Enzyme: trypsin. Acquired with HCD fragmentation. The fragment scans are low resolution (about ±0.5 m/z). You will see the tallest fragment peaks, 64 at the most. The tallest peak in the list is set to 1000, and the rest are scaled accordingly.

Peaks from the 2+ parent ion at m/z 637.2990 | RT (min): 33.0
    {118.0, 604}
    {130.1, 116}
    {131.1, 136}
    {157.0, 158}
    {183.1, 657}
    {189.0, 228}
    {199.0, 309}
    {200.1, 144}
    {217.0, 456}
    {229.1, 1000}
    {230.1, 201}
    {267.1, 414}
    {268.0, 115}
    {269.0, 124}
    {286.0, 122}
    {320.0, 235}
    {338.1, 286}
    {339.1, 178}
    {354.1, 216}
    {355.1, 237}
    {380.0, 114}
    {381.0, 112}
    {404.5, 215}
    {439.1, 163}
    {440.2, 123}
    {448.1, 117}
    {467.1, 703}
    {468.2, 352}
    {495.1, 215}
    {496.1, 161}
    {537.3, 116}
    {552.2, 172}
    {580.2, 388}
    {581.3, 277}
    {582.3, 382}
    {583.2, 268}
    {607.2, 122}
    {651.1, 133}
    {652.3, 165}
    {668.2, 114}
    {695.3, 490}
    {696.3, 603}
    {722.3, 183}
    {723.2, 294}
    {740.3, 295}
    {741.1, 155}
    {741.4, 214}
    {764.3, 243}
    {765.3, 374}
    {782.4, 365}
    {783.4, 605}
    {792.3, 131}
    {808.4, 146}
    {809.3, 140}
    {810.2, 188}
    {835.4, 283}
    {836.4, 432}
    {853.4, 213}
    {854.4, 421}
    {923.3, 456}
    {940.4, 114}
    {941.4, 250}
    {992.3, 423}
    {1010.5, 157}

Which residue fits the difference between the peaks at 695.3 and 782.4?
The spacing comes out at 87.1. That corresponds to serine (S), residue mass 87.0.

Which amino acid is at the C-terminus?
V = valine.

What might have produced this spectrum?
ISHELDSASSEV - 99%

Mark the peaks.
y2-H2O	229.1
b4	467.1
b2-H2O	183.1
y1	118.0
b6	695.3
b5	580.2
b7	782.4
b3	338.1
b7-H2O	764.3
b3-H2O	320.0
b8	853.4
a5	552.2
a4	439.1
y10++	537.3
b9	940.4

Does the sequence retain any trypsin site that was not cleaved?
There are none.

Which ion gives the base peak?
Assignment for m/z 229.1: y2-H2O, i.e. the last 2 residues (EV), charge 1+ after loss of water.